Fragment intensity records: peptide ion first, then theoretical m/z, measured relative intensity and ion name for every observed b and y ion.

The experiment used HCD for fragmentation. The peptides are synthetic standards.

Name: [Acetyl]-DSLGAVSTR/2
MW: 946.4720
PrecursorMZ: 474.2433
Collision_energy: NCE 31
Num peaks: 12
175.1190 100 y1
245.0768 90 b2
276.1666 40 y2
358.1609 60 b3
363.1987 150 y3
415.1823 110 b4
462.2671 200 y4
486.2195 30 b5
533.3042 150 y5
590.3256 999 y6
703.4097 50 y7
790.4418 20 y8

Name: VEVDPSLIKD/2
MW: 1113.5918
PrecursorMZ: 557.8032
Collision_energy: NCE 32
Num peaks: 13
229.1183 989 b2
262.1397 290 y2
328.1867 50 b3
336.7000 110 y6 2+
375.2238 150 y3
443.2137 60 b4
488.3079 50 y4
575.3399 50 y5
672.3926 999 y6
740.3825 30 b7
787.4196 250 y7
886.4880 529 y8
1015.5306 210 y9

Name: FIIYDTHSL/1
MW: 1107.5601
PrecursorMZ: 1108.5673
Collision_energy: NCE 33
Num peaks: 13
219.1339 40 y2
261.1598 849 b2
356.1928 999 y3
374.2438 400 b3
457.2405 529 y4
537.3071 80 b4
572.2675 330 y5
652.3341 160 b5
735.3308 490 y6
753.3818 250 b6
848.4149 250 y7
890.4407 350 b7
977.4727 310 b8

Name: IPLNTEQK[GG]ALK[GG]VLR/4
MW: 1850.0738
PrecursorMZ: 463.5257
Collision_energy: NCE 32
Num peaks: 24
175.1190 430 y1
211.1441 470 b2
288.2030 579 y2
315.2083 120 y4 2+
324.2282 50 b3
371.7503 150 y5 2+
387.2714 999 y3
407.2689 90 y6 2+
438.2711 180 b4
519.7825 30 b8 2+
528.3378 330 y7 2+
539.3188 260 b5
580.0038 160 y13 3+
592.3671 60 y8 2+
629.4093 769 y4
668.3614 120 b6
707.4122 380 y10 2+
742.4934 579 y5
764.4337 270 y11 2+
796.4199 100 b7
813.5305 619 y6
820.9758 90 y12 2+
1055.6683 120 y7
1183.7269 40 y8

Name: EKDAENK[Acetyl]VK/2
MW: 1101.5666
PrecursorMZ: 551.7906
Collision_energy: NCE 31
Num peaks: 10
147.1128 220 y1
246.1812 30 y2
258.1448 50 b2
373.1718 100 b3
416.2867 60 y3
487.2693 230 y8 2+
530.3297 190 y4
659.3723 230 y5
730.4094 340 y6
845.4363 999 y7

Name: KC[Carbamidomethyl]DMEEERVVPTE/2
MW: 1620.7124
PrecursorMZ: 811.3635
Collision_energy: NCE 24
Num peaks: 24
148.0604 10 y1
249.1081 30 y2
289.1329 70 b2
346.1609 999 y3
404.1598 80 b3
445.2293 50 y4
535.2003 30 b4
539.7183 30 b8 2+
589.2524 30 b9 2+
638.7867 360 b10 2+
664.2429 30 b5
687.3130 110 b11 2+
700.3988 50 y6
737.8369 200 b12 2+
747.3160 50 y12 2+
793.2855 40 b6
829.4414 80 y7
958.4840 70 y8
1087.5266 60 y9
1177.4977 40 b9
1218.5671 60 y10
1276.5660 460 b10
1333.5940 100 y11
1493.6246 60 y12

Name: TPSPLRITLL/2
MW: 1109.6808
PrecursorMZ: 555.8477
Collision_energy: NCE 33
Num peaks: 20
132.1019 140 y1
199.1077 340 b2
245.1860 120 y2
286.1397 110 b3
326.6925 10 b6 2+
383.2345 50 b7 2+
413.2815 240 y7 2+
433.7584 80 b8 2+
456.7975 30 y8 2+
490.3004 40 b9 2+
505.3239 260 y9 2+
615.4188 50 y5
652.3777 40 b6
728.5029 90 y6
765.4617 60 b7
825.5557 999 y7
866.5094 130 b8
912.5877 819 y8
979.5935 80 b9
1009.6404 120 y9

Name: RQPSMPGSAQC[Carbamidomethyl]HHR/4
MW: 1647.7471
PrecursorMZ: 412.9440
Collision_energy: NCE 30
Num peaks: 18
175.1190 360 y1
235.1295 110 b4 2+
285.1670 390 b2
312.1779 240 y2
350.4946 410 y9 3+
404.6852 90 y6 2+
448.2012 190 y7 2+
449.2368 180 y3
469.2518 839 b4
476.7119 629 y8 2+
520.7507 30 b10 2+
525.2383 999 y9 2+
600.2922 340 b5
609.2674 260 y4
737.3260 170 y5
808.3631 90 y6
895.3951 90 y7
952.4166 130 y8

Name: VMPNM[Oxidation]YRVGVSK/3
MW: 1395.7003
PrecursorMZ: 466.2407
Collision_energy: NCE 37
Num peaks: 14
147.1128 701 y1
231.1162 276 b2
234.1448 999 y2
333.2133 42 y3
390.2347 181 y4
404.7374 42 y7 2+
478.2551 96 y8 2+
489.3031 96 y5
535.2766 361 y9 2+
583.8030 648 y10 2+
645.4042 138 y6
808.4676 500 y7
955.5030 244 y8
1069.5459 308 y9

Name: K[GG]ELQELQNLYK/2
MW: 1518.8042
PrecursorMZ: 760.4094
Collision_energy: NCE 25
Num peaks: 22
147.1128 170 y1
310.1761 380 y2
372.1878 460 b2
423.2602 90 y3
485.2718 390 b3
537.3031 210 y4
549.2829 100 b8 2+
605.8250 80 b9 2+
613.3304 230 b4
665.3617 230 y5
687.3566 40 b10 2+
742.3730 340 b5
778.4457 260 y6
855.4570 150 b6
907.4883 400 y7
983.5156 140 b7
1035.5470 480 y8
1097.5586 100 b8
1148.6310 999 y9
1210.6426 240 b9
1277.6736 160 y10
1373.7059 130 b10

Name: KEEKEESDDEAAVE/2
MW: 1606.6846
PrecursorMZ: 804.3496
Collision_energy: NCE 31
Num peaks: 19
148.0604 260 y1
247.1288 480 y2
258.1448 30 b2
318.1660 40 y3
387.1874 70 b3
515.2824 60 b4
545.7304 80 b9 2+
610.2517 230 b10 2+
644.3250 70 b5
645.7703 609 b11 2+
681.2888 999 b12 2+
730.8230 260 b13 2+
773.3676 110 b6
860.3996 60 b7
975.4266 110 b8
1090.4535 90 b9
1219.4961 90 b10
1290.5332 180 b11
1361.5703 480 b12

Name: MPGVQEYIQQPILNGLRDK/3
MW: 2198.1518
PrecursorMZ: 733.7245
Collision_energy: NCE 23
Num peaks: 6
513.3087 999 y9 2+
843.9623 500 y14 2+
907.9916 999 y15 2+
986.0366 999 y17 2+
1025.6102 999 y9
1034.5629 500 y18 2+

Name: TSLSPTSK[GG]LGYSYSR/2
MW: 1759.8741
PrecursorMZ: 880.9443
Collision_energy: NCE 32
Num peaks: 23
175.1190 60 y1
189.0870 170 b2
262.1510 60 y2
302.1711 70 b3
389.2031 110 b4
425.2143 60 y3
512.2463 200 y4
544.2802 30 y8 2+
587.7962 40 y9 2+
638.3200 30 y10 2+
675.3097 140 y5
686.8464 699 y11 2+
730.3624 170 y12 2+
732.3311 579 y6
845.4152 460 y7
916.4734 20 b8
1029.5575 20 b9
1087.5531 190 y8
1174.5851 320 y9
1275.6328 200 y10
1372.6855 999 y11
1459.7175 270 y12
1572.8016 30 y13

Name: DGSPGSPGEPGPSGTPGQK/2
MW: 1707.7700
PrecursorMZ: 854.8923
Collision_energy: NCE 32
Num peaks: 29
147.1128 30 y1
173.0557 20 b2
260.0877 30 b3
275.1714 10 y2
332.1928 30 y3
357.1405 60 b4
414.1619 30 b5
429.2456 350 y4
463.2405 80 y10 2+
501.1940 90 b6
527.7618 20 y11 2+
530.2933 30 y5
587.3148 30 y6
604.7990 220 y13 2+
648.3149 50 y14 2+
674.3468 20 y7
725.3521 260 y16 2+
768.8681 20 y17 2+
771.3995 100 y8
784.3108 40 b9
797.3788 30 y18 2+
828.4210 70 y9
925.4738 999 y10
1054.5164 40 y11
1111.5378 60 y12
1208.5906 500 y13
1295.6227 30 y14
1352.6440 30 y15
1449.6969 30 y16